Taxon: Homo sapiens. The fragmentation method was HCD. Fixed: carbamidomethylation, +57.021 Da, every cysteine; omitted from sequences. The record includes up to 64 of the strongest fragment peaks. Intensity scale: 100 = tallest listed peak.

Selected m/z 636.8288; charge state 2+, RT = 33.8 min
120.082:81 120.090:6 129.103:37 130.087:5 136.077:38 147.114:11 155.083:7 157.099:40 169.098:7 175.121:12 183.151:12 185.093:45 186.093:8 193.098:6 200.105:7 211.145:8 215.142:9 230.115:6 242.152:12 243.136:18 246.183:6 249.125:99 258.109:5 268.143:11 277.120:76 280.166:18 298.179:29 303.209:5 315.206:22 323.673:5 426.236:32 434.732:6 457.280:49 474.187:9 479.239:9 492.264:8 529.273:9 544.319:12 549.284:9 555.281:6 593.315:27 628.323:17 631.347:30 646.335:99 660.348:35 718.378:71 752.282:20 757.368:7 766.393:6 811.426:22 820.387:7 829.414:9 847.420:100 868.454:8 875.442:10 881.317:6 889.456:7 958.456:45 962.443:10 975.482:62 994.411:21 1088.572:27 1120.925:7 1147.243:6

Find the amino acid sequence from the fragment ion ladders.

A neutral mass of 1271.643 Da follows from the precursor at m/z 636.8288 with charge 2+.

In the y series, reading runs from the C-terminus and begins at water plus a proton (19.018):
y1 147.114: +128.096 = K
y2 246.183: +99.069 = V
y3 303.209: +57.026 = G
y5 457.280: +154.071 = perhaps G + P (order unknown)
y6 544.319: +87.039 = S
y7 631.347: +87.028 = S
y8 718.378: +87.031 = S
y9 847.420: +129.042 = E
y10 975.482: +128.062 = Q
y11 1088.572: +113.090 = L/I
End of the y ladder to MH+: 184.08 = perhaps P + S (order unknown)

The b ladder begins at 1.007 (a proton) and is read from the N-terminus:
b2 185.093: +184.086 = perhaps P + S (order unknown)
b3 298.179: +113.086 = L/I
b4 426.236: +128.057 = Q
b5 555.281: +129.045 = E

Together the steps give [gap 184.086]LQESSS[gap 154.071]GVK, with each open stretch written as its mass. I and L are not distinguished.

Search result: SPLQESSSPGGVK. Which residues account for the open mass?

The gap of 184.086 is SP, calculated 184.085.
The gap of 154.071 is PG, calculated 154.074.
Its calculated mass is 1271.636 Da, and the precursor gives 1271.643.

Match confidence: 0.99
Peak assignments:
147.114: y1
246.183: y2
303.209: y3
457.280: y5
544.319: y6
631.347: y7
718.378: y8
847.420: y9
975.482: y10
1088.572: y11
593.315: y12++
185.093: b2
298.179: b3
426.236: b4
555.281: b5
129.103: y1-H2O
130.087: y1-NH3
829.414: y9-H2O
958.456: y10-NH3
479.239: y10-H2O++
280.166: b3-H2O
157.099: a2
628.323: precursor-NH3++
155.083: internal-PG
183.151: internal-PL-CO
211.145: internal-PL
230.115: internal-QE-CO
242.152: internal-LQ
258.109: internal-QE